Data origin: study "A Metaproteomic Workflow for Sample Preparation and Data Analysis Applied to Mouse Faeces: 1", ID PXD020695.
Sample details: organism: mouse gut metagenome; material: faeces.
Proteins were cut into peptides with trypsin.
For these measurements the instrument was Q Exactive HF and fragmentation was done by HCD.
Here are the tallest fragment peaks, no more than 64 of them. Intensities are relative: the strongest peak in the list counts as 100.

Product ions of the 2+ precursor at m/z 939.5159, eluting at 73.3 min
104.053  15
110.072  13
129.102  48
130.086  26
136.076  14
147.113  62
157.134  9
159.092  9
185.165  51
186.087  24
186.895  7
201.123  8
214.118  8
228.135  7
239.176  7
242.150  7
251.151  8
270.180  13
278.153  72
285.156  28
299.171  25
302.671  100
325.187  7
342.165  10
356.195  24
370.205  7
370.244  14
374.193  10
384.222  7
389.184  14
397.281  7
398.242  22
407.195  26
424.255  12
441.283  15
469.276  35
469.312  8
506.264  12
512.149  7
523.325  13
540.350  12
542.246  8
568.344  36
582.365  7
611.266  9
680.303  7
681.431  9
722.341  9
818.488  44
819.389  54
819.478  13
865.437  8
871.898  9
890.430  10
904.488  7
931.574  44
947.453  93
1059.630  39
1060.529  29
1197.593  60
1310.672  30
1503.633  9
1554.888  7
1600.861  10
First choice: LAGGVAVLHIGAPSEVEMK
Posterior probability: 99%
Modifications: none | Precursor error: +4.9 ppm | Matched intensity: 72% | Neutral mass: 1877.017 Da | Order not shown by the fragments: L1-G3, S14-E15
Assignments: imm M at 104.053; imm H at 110.072; y1-H2O at 129.102; y1-NH3 at 130.086; y1 at 147.113; a2 at 157.134; internal-AGG at 186.087; internal-GGV at 214.118; internal-GVA at 228.135; b3 at 242.150; internal-LH at 251.151; internal-VAV at 270.180; y2 at 278.153; internal-AGGV at 285.156; b4 at 299.171; a5 at 370.244; y3-H2O at 389.184; b5 at 398.242; y3 at 407.195; a6 at 441.283; b6 at 469.276; y4 at 506.264; a7 at 540.350; internal-PSEVE at 542.246; b7 at 568.344; b8 at 681.431; y6 at 722.341; b9 at 818.488; y7 at 819.389; y8 at 890.430; b10 at 931.574; y9 at 947.453; b12 at 1059.630; y10 at 1060.529; y11 at 1197.593; y12 at 1310.672; b17 at 1600.861